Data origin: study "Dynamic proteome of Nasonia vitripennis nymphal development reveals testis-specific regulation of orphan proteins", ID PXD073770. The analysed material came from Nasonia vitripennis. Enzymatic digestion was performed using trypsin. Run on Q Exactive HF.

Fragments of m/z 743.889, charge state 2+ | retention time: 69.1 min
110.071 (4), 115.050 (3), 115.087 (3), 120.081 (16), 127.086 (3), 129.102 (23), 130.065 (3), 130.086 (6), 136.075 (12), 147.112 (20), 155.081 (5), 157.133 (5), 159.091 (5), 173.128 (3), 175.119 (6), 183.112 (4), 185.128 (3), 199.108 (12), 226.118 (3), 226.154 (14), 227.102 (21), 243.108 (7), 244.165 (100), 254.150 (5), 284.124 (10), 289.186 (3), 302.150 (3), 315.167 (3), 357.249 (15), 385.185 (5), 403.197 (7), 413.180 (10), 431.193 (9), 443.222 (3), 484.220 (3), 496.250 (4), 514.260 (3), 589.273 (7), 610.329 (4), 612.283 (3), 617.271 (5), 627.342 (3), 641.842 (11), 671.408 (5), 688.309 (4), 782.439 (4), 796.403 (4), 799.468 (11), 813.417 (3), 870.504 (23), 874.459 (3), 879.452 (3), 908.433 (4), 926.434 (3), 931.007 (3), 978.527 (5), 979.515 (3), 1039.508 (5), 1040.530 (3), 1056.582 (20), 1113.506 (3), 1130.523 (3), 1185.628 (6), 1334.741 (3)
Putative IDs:
- FGPEWAQNTVIPK (very high, 99%)
Modifications: none; Bond coverage: 9 of 12; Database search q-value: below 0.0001; Protein: Protein phosphatase PP2A regulatory subunit A (100117468, A0A7M7T7M8); Protein positions: 475-487
Ions assigned:
Imm-F	120.081
int GP-CO	127.086
y1-H2O	129.102
y1-NH3	130.086
y1	147.112
int GP	155.081
Imm-W	159.091
int PE-CO	199.108
y2-H2O	226.154
int PE	227.102
int QN	243.108
y2	244.165
int GPE	284.124
b3	302.150
int NTV	315.167
y3	357.249
a4	403.197
b4-H2O	413.180
b4	431.193
int QNTV	443.222
int PEWA	484.220
a5	589.273
b5	617.271
y11^2+	641.842
y6	671.408
b6	688.309
y7-NH3	782.439
y7	799.468
y8	870.504
y9	1056.582
b10-NH3	1113.506
b10	1130.523
y10	1185.628